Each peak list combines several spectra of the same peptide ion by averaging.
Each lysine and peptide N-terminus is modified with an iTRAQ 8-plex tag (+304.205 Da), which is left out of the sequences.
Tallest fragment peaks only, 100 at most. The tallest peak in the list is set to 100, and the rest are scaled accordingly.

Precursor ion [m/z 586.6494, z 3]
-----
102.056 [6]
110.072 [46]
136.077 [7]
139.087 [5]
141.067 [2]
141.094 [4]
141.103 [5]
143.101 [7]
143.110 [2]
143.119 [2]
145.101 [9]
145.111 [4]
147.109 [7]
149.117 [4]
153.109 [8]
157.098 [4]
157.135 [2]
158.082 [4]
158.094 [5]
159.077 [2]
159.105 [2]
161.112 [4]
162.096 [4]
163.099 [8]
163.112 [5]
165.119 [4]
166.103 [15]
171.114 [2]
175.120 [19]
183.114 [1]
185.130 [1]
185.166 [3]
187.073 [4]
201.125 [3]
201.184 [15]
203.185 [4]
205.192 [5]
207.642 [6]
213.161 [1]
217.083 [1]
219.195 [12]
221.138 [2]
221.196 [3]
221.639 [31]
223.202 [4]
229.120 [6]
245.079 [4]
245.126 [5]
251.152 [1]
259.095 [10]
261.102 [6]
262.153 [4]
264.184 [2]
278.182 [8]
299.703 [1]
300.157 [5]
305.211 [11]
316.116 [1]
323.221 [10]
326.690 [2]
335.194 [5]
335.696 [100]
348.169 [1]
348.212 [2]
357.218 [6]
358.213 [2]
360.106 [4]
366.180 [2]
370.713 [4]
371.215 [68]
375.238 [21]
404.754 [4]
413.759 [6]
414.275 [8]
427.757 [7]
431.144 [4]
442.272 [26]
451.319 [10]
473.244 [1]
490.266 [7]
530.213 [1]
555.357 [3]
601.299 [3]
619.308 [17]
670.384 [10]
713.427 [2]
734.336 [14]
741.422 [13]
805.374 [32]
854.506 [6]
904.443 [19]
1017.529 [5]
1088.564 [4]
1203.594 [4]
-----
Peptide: HLDALVADEDLSR - firm, 99%
Cleavages seen: 12 of 12 | Protein match: ATP-dependent protease ATPase subunit HslU (hslU, P0A6H5) | Order not shown by the fragments: none
Ions assigned: 102.06 [imm. E], 110.07 [imm. H], 143.12 [int VA-CO], 157.14 [int AL-CO], 158.09 [y1-NH3], 159.08 [int DA-CO], 171.11 [int VA], 175.12 [y1], 183.11 [int LS-H2O], 185.13 [int AL], 185.17 [int LV-CO], 187.07 [int DA], 201.13 [int LS], 213.16 [int LV], 217.08 [int DE-CO], 221.64 [b1(2+)], 229.12 [int LD], 245.08 [int DE], 245.13 [y2-NH3], 262.15 [y2], 278.18 [b2(2+)], 300.16 [int LDA], 305.21 [intact tag], 316.12 [int ADE], 326.69 [b3-H2O(2+)], 335.70 [b3(2+)], 358.21 [y3-NH3], 360.11 [int DED], 371.22 [b4(2+)], 375.24 [y3], 414.28 [a1], 427.76 [b5(2+)], 431.14 [int ADED], 442.27 [b1], 473.24 [y4-NH3], 490.27 [y4], 555.36 [b2], 601.30 [y5-H2O], 619.31 [y5], 670.38 [b3], 713.43 [a4], 734.34 [y6], 741.42 [b4], 805.37 [y7], 854.51 [b5], 904.44 [y8], 1017.53 [y9], 1088.56 [y10], 1203.59 [y11]

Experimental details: The analysed material came from Escherichia coli. Fragment ions were generated by HCD.